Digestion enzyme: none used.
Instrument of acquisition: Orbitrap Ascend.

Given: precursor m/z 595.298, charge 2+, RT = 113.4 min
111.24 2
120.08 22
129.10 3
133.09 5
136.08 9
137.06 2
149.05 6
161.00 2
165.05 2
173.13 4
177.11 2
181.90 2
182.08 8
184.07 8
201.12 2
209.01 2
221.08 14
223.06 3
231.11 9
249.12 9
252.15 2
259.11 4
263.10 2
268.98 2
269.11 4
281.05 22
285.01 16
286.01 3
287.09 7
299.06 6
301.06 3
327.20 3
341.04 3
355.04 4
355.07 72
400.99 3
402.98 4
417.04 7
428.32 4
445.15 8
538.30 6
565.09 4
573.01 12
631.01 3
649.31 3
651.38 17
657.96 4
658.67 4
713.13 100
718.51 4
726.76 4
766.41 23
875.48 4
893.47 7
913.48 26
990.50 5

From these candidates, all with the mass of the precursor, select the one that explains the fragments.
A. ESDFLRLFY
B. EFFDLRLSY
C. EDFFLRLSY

B
b and y ions with a match: 1 for A, 6 for B and 4 for C.

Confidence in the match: 99%
Ions assigned: 120.08 is imm(F), 136.08 is imm(Y), 182.08 is y1, 249.12 is a2, 259.11 is b2-H2O, 269.11 is y2, 538.30 is y4, 651.38 is y5, 766.41 is y6, 913.48 is y7, 990.50 is b8-H2O